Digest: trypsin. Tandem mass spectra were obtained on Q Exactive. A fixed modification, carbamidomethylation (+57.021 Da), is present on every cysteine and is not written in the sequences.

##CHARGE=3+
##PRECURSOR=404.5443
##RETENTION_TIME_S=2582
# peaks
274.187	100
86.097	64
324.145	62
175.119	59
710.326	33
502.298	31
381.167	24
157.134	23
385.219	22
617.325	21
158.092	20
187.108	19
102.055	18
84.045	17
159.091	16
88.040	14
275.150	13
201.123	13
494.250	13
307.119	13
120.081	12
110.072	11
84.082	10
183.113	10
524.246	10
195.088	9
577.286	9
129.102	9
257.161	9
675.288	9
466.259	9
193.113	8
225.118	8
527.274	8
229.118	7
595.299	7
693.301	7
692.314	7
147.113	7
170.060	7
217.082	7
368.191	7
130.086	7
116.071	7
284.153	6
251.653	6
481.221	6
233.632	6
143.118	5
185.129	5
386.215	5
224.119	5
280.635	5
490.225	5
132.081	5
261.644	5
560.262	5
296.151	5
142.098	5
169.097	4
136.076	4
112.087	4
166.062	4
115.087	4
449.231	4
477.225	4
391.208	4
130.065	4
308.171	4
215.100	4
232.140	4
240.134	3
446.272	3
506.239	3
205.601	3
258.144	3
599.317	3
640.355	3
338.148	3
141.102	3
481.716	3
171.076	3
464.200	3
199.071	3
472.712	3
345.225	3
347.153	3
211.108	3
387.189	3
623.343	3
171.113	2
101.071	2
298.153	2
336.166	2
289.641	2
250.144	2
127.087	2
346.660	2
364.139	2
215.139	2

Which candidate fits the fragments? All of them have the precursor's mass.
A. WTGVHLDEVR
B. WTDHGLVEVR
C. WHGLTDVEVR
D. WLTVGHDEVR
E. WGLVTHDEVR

C, which is WHGLTDVEVR. The b and y ion matches total 2 for A, 5 for B, 11 for C, 2 for D and 2 for E.

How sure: high
Annotated peaks: y(1)+ = 175.119 | y(2)+ = 274.187 | y(4)+ = 502.298 | y(4)++ = 251.653 | y(5)+ = 617.325 | b(2)+ = 324.145 | b(3)+ = 381.167 | b(4)+ = 494.250 | b(5)+ = 595.299 | b(5)++ = 298.153 | b(6)+ = 710.326 | y(1)-NH3+ = 158.092 | y(2)-NH3+ = 257.161 | y(3)-H2O+ = 385.219 | y(3)-H2O++ = 193.113 | y(5)-H2O+ = 599.317 | b(5)-H2O+ = 577.286 | b(6)-H2O+ = 692.314 | b(6)-H2O++ = 346.660 | a(2)+ = 296.151 | a(4)+ = 466.259 | int(GL-CO) = 143.118 | int(GL) = 171.113 | int(DV-CO) = 187.108 | int(HG) = 195.088 | int(TD-H2O) = 199.071 | int(VE-CO) = 201.123 | int(VE-H2O) = 211.108 | int(DV) = 215.100 | int(LT) = 215.139 | int(TD) = 217.082 | int(VE) = 229.118 | int(HGL) = 308.171 | int(GLTD) = 387.189 | E-H2O immonium = 84.045 | L/I immonium = 86.097 | D immonium = 88.040 | E immonium = 102.055 | H immonium = 110.072 | R-NH3 immonium = 112.087 | W immonium = 159.091